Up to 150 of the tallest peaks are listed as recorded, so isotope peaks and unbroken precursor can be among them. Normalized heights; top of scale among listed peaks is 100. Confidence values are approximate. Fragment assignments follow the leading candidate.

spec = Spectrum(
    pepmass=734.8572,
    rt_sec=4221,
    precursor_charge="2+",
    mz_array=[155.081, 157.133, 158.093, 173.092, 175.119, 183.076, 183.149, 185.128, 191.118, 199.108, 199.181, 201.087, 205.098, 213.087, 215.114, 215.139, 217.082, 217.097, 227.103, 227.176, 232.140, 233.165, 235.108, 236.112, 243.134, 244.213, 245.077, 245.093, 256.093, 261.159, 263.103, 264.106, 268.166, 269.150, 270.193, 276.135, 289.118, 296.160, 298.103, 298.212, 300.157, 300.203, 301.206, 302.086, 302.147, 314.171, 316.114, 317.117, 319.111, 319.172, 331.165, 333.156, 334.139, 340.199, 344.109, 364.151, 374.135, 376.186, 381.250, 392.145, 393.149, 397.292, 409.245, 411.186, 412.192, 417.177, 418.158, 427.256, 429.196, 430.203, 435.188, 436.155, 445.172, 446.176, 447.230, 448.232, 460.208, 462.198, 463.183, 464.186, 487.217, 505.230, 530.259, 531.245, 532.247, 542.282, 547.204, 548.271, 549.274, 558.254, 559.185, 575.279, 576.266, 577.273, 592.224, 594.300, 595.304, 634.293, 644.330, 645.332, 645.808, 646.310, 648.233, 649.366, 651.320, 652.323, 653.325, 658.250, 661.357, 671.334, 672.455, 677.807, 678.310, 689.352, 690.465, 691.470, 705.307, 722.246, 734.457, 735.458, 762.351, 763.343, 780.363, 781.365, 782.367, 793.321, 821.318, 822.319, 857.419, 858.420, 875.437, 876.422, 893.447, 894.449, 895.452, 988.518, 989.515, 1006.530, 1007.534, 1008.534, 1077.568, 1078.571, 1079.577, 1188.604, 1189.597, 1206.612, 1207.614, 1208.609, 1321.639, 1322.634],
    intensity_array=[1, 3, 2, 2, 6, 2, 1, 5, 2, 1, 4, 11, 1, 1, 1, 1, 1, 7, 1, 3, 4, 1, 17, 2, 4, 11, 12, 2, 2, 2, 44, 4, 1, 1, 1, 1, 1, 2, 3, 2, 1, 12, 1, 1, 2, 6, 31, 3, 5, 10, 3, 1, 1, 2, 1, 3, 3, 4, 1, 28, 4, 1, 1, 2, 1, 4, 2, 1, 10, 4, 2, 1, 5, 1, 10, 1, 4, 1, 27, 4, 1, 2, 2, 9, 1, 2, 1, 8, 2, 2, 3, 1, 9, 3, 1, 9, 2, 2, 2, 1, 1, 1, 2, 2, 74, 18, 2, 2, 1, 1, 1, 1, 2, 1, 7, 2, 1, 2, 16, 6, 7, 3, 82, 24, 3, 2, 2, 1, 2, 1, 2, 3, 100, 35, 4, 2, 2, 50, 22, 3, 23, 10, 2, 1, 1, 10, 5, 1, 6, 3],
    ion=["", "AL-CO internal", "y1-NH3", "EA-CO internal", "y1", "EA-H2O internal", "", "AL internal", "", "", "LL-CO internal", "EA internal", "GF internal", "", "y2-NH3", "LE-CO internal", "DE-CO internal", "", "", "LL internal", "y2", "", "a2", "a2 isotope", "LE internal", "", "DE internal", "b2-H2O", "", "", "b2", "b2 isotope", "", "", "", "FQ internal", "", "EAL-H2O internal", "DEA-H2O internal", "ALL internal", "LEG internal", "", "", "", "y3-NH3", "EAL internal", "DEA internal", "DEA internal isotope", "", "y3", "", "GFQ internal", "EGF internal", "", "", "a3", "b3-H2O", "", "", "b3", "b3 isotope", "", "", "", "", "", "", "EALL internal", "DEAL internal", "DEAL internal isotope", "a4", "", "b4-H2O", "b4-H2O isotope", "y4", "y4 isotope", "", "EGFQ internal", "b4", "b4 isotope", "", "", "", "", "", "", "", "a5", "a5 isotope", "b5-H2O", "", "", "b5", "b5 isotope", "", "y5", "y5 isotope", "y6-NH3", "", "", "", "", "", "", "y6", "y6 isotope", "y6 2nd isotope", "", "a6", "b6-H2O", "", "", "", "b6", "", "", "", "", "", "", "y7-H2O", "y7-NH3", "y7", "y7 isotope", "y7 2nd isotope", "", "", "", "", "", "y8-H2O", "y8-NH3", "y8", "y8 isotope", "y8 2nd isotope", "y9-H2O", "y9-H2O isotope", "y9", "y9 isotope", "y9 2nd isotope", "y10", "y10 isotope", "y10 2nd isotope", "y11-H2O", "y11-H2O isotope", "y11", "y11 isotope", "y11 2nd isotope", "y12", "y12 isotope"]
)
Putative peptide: FDEALLEGFQSGR
Est. probability: 0.99
Formula: C65H97N17O22 | Mass error: +0.3 ppm | Matched intensity: 84%

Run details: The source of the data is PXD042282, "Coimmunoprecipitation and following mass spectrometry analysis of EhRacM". Sample: Entamoeba histolytica HM-1:IMSS. The sample: strain: HM-1:IMSS; material: trophozoites; genotype: HA-EhRacM overexpression; treatment: DSP crosslinking; medium: BIS medium; extract: anti-HA co-immunoprecipitation eluate. The protease here was trypsin. MS used: Orbitrap Fusion Lumos.